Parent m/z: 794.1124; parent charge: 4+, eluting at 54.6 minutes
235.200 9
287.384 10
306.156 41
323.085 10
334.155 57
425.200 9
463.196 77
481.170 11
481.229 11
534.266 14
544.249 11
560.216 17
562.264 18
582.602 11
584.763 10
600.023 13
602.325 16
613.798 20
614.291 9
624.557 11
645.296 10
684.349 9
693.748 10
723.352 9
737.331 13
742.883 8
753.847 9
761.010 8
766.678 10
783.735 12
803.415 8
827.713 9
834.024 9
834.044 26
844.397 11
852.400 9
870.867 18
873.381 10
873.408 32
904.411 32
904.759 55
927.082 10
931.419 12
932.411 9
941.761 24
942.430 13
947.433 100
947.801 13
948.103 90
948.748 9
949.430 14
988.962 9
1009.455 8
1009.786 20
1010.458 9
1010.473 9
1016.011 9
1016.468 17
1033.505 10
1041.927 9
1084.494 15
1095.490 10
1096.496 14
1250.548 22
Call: FWEVISDEHGIDPTGTYHGDSDLQLE[Carbamidomethyl]R (0.30); else none of these (0.70)
Neutral mass: 3172.420 Da
Annotated peaks: a2 306.156 | b2 334.155 | b3 463.196 | a4 534.266 | b4-H2O 544.249 | b4 562.264 | y15+++ 582.602 | y4 602.325 | y10++ 613.798 | y19+++ 723.352 | y12-NH3++ 737.331 | y15++ 873.408 | y24+++ 904.411 | y25+++ 947.433 | y26+++ 1009.455 | y26+++ 13C 1009.786 | y19++ 1084.494

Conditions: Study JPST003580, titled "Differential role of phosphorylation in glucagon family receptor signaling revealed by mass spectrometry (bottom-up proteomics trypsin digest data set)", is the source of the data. The sample was taken from Homo sapiens. The sample: strain: FreeStyle 293-F; material: cells; treatment: glucagon (1-29); dose: 1 µM; time: 10 min. Proteolysis was carried out with trypsin.